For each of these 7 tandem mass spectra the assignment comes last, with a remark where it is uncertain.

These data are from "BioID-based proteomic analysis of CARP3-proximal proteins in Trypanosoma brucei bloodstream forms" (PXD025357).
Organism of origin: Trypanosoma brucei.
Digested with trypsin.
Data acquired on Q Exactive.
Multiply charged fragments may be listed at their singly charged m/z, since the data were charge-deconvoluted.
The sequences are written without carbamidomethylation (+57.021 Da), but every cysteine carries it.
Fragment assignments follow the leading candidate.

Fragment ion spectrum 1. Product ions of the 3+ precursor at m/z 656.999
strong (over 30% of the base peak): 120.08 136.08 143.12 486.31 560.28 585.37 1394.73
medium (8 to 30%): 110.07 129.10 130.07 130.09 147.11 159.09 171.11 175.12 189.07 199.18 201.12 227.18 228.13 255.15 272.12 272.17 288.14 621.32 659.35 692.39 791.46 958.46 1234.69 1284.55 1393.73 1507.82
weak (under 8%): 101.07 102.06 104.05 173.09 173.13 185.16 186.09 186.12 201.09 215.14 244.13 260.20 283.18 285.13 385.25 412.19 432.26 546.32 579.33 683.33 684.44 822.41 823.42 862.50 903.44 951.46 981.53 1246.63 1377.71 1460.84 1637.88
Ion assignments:
y1 +R 175.12
y2 +P 272.17
y3 +I 385.25
y4 +T 486.31
y5 +V 585.37
y6 +V 684.44
b3 +GDV 272.12
b12 1284.55
y2-NH3 255.15
a3 244.13
immonium E 102.06
immonium H 110.07
immonium F 120.08
Sequences that fit:
1. GDVLEAHFEDGNVVTIPR as its M+1 isotope 0.90
Calculated monoisotopic mass: 1966.9749 Da | Bonds covered: 7 of 17 | Neutral mass: 1967.975 Da (M+1 peak) | Residues whose order the peaks leave open: G1-V3, L4-N12

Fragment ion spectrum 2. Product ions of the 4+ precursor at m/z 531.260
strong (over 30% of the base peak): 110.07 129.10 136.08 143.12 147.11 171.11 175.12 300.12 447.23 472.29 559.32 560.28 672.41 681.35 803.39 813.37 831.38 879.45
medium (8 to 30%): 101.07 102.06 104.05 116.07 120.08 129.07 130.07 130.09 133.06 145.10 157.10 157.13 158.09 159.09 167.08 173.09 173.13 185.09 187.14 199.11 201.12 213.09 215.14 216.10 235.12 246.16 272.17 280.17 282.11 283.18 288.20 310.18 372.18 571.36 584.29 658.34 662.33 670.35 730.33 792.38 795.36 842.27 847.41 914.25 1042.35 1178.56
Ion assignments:
y1 +K 147.11
y2 +Y 310.18
y3 +H 447.23
y4 +H 584.29
y5 +P 681.35
y7 +PT 879.45
y10 +PSD 1178.56
b6 730.33
b7 +T 831.38
y1-H2O 129.10
y1-NH3 130.09
b7-H2O 813.37
a7 803.39
int. PSD-H2O 282.11
int. PSD 300.12
int. PHH 372.18
immonium E 102.06
immonium H 110.07
immonium Y 136.08
Sequences that fit:
1. (fo)-STIERDTLPSDPTPHHYK 0.55
2. S(fo)TIERDTLPSDPTPHHYK 0.15
3. ST(fo)IERDTLPSDPTPHHYK 0.10
Neutral mass: 2121.011 Da

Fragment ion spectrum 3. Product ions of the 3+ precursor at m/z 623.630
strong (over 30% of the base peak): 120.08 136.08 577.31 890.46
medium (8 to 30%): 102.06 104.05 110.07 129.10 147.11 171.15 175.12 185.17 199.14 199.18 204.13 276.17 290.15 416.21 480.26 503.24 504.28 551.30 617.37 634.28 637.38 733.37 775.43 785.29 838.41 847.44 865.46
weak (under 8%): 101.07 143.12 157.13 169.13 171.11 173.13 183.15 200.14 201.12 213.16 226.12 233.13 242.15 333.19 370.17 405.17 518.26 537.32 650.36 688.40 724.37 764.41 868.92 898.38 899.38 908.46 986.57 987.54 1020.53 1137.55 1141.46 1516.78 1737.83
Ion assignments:
y1 +K 147.11
y2 +G 204.13
y4 +PD 416.21
y5 +S 503.24
y6 +M 634.28
y7 +V 733.37
y11 1137.55
y16++ 868.92
y1-H2O 129.10
immonium E 102.06
immonium M 104.05
immonium H 110.07
immonium F 120.08
immonium Y 136.08
Sequences that fit:
1. MGYELHGVFTVMSPDGK as its M+1 isotope 0.98
Calculated monoisotopic mass: 1866.8644 Da | Bonds covered: 8 of 16 | Neutral mass: 1867.868 Da (M+1 peak) | Residues whose order the peaks leave open: G2-H6, G7-T10, P14-D15

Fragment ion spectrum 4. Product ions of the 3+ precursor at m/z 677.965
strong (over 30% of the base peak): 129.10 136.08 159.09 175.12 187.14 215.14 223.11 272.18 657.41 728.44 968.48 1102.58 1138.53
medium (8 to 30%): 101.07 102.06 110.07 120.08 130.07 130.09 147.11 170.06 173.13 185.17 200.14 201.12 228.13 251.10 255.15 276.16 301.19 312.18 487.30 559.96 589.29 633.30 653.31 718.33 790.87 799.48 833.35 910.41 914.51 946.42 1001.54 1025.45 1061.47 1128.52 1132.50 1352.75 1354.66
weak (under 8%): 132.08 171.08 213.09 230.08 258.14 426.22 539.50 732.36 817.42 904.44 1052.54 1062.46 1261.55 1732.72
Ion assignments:
y1 +R 175.12
y2 +H 312.18
y3 +N 426.22
y4 +Y 589.29
y5 +E 718.33
y6 +D 833.35
y8 +S(fo)L 1061.47
y9 +A 1132.50
y10 +E 1261.55
y14 1732.72
a2 272.18
immonium Q 101.07
immonium E 102.06
immonium H 110.07
immonium Y 136.08
immonium W 159.09
Sequences that fit:
1. WLNDNQEAS(fo)LDEYNHR 0.75
Neutral mass: 2030.873 Da

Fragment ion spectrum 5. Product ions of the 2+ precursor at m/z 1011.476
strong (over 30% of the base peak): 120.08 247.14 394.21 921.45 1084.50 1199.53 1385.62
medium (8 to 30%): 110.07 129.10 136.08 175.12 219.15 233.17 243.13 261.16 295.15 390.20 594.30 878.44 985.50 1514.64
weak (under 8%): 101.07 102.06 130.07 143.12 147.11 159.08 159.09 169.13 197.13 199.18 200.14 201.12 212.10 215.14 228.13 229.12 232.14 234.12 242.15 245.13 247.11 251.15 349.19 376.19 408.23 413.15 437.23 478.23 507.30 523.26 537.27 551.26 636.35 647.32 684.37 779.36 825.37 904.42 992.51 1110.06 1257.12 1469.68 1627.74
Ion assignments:
y1 +R 175.12
y5 594.30
y8 +PTE 921.45
y9 +Y 1084.50
y10 +D 1199.53
y11 +W 1385.62
y12 +E 1514.64
y13 +L 1627.74
b2 +VF 247.14
b3 +F 394.21
b4 +L 507.30
b5 +E 636.35
y8-NH3 904.42
a2 219.15
int. TG 159.08
int. LE-CO 215.14
int. FL-CO 233.17
int. LE 243.13
int. FL 261.16
int. FF 295.15
int. FLE 390.20
int. FFL 408.23
immonium E 102.06
immonium F 120.08
immonium Y 136.08
immonium W 159.09
Sequences that fit:
1. VFFLEWDYPTETGNFR as its M+1 isotope 0.99
Calculated monoisotopic mass: 2019.9367 Da | Bonds covered: 9 of 15 | Neutral mass: 2020.937 Da (M+1 peak) | Residues whose order the peaks leave open: V1-F2, P9-E11, T12-F15

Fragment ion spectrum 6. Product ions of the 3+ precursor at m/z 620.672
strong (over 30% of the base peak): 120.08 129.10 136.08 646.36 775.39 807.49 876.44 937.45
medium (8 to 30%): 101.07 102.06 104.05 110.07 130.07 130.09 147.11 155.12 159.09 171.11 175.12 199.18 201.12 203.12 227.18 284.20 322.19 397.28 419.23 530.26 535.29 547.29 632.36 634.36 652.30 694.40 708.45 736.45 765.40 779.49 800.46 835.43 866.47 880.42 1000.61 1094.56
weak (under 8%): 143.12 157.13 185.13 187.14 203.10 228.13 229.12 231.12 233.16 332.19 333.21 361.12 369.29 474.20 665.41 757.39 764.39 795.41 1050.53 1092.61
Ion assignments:
y1 +K 147.11
y3 +GQ 332.19
y4 +S 419.23
y5 +Q 547.29
y6 +V 646.36
y7 +E 775.39
y8 +T 876.44
b2 +IG 171.11
b3 +I 284.20
b4 +I 397.28
y1-H2O 129.10
y1-NH3 130.09
y5-NH3 530.26
y7-H2O 757.39
a2 143.12
a4 369.29
int. MDN 361.12
int. LMDN 474.20
immonium Q 101.07
immonium E 102.06
immonium M 104.05
Sequences that fit:
1. IGIILMDNITEVQSGQK as its M+1 isotope 0.99
Calculated monoisotopic mass: 1857.9870 Da | Bonds covered: 10 of 16 | Neutral mass: 1858.994 Da (M+1 peak) | Residues whose order the peaks leave open: I1-G2, L5-I9, G15-Q16

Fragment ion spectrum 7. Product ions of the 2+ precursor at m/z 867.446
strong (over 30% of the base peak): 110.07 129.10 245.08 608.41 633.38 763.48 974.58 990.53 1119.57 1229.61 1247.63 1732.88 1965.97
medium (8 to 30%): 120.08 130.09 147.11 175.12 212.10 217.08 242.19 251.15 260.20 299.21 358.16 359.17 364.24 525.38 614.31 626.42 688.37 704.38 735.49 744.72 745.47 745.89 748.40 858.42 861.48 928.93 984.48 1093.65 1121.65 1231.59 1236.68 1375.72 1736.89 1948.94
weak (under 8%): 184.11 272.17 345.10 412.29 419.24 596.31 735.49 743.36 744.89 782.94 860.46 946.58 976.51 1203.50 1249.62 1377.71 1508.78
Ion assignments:
y1 +R 175.12
y3 +ML 419.24
y5 +TL 633.38
y6 +D 748.40
y7 +L 861.48
y8 +E 990.53
y9 +E 1119.57
y10 +Q 1247.63
y11 +K 1375.72
y11++ 688.37
b2 +DE 245.08
b3 +L 358.16
b5 +KQ 614.31
b6 +E 743.36
b5-H2O 596.31
a2 217.08
parent-NH3++ 858.42
parent 1732.88
Sequences that fit:
1. DELKQEELDTLMLR as its M+1 isotope 0.99
Calculated monoisotopic mass: 1731.8713 Da | Bonds covered: 10 of 13 | Neutral mass: 1732.877 Da (M+1 peak) | Residues whose order the peaks leave open: D1-E2, T10-L11, M12-L13